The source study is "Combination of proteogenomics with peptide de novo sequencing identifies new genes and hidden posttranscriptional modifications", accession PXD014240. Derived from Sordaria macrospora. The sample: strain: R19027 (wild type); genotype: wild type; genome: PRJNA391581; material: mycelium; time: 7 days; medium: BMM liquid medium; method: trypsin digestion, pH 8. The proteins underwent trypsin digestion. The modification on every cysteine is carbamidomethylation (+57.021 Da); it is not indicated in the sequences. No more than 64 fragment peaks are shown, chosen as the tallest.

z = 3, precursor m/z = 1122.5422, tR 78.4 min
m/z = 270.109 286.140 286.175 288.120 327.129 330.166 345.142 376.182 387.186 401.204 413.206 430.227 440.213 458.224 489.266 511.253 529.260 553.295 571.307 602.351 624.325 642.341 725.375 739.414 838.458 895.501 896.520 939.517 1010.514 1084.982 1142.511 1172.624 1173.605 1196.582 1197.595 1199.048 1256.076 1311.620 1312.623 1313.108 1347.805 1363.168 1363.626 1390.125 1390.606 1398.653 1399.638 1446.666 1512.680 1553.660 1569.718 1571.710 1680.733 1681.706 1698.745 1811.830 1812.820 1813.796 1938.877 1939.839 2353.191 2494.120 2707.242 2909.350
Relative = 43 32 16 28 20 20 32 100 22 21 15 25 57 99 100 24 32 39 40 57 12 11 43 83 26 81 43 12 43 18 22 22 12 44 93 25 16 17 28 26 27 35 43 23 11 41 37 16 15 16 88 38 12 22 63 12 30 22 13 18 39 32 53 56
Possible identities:
1. GIDTALATLDLNNNGAIEGNSDGEDGVHILGGDK, 99%
Modified residues: none
Precursor error: +0.9 ppm
Cleavages seen: 18 of 33
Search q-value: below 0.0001
Protein match: Inositol polyphosphate-related phosphatase domain-containing protein (SMACR_02726, A0A8S8ZZU0)
Location: 78-111
Protein's organism: Sordaria macrospora
Neutral mass: 3364.605 Da
Stretches of unproven order: G1-D3, T8-A16, G23-E24, G26-V27, G31-K34
Assigned peaks: {"int. DTA-H2O": 270.109, "b3": 286.140, "int. TAL": 286.175, "int. DTA": 288.120, "int. IDT": 330.166, "y4": 376.182, "b4": 387.186, "int. IDTA": 401.204, "a5": 430.227, "b5-H2O": 440.213, "b5": 458.224, "y5": 489.266, "b6-H2O": 553.295, "b6": 571.307, "y6": 602.351, "b7-H2O": 624.325, "b7": 642.341, "b8-H2O": 725.375, "y7": 739.414, "b9-H2O": 838.458, "y9": 895.501, "y10": 1010.514, "y12": 1196.582, "y13": 1311.620, "y14": 1398.653, "y15": 1512.680, "y16": 1569.718, "y17-H2O": 1680.733, "y17-NH3": 1681.706, "y17": 1698.745, "y18": 1811.830, "y27-NH3": 2707.242}